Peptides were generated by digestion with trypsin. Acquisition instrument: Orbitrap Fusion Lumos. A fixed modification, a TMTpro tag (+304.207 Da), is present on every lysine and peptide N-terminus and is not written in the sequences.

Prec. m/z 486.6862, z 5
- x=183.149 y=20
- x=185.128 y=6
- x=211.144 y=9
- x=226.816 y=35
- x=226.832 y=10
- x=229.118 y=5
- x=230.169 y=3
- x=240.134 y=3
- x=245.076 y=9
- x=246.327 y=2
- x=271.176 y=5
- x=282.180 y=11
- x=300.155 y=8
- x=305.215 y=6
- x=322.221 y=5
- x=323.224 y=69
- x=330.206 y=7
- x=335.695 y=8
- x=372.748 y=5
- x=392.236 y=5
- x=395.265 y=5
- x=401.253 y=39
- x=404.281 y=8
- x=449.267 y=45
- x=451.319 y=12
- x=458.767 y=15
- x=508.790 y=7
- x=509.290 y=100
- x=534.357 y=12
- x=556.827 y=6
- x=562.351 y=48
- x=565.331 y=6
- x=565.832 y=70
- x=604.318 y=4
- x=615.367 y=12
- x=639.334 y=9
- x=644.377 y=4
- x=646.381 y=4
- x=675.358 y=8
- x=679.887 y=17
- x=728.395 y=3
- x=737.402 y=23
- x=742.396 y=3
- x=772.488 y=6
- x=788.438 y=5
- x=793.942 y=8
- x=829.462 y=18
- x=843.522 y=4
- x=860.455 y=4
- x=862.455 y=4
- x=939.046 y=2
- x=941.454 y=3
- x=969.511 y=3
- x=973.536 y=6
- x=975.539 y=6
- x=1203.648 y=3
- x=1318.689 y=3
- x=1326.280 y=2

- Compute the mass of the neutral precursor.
  Subtract 1.00728 from the m/z and multiply the result by 5: 2428.395 Da.

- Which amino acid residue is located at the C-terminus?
  It is arginine (R).

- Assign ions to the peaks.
  y4²⁺ 401.253; y5²⁺ 458.767; y6²⁺ 509.290; y7²⁺ 565.832; y8²⁺ 615.367; y9²⁺ 679.887; y10²⁺ 737.402; y11²⁺ 793.942; y12²⁺ 829.462; b2 449.267; b3 562.351; b5 772.488; b6 843.522; y7-H2O²⁺ 556.827; y10-H2O²⁺ 728.395; a3 534.357; int(LP-CO) 183.149; int(IA) 185.128; int(LP) 211.144; int(LD) 229.118; int(DE) 245.076; int(PIA) 282.180; int(ALD) 300.155; int(LPIA) 395.265; int(PIALDE) 639.334; whole tag 305.215

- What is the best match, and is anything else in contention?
  - GSLPIALDEVITDGHKR (near certain, 99%)